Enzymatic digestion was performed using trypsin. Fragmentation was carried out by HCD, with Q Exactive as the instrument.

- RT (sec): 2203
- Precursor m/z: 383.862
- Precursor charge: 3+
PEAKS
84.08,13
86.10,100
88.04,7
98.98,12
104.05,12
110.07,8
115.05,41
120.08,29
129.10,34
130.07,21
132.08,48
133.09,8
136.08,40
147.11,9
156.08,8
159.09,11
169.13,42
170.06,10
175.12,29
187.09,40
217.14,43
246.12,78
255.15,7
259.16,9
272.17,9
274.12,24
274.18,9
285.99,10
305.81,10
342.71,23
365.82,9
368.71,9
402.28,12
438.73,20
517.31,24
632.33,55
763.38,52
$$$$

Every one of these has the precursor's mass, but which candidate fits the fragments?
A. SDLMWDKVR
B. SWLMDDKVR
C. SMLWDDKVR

Best fit: B
The b and y ion matches total 5 for A, 9 for B and 6 for C.

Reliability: 99%
Labelled peaks:
ion	m/z
imm. K-NH3	84.08
imm. L/I	86.10
imm. D	88.04
imm. M	104.05
imm. W	159.09
y1	175.12
a2	246.12
y4++	259.16
b2	274.12
y2	274.18
y3	402.28
y7++	438.73
y4	517.31
y5	632.33
y6	763.38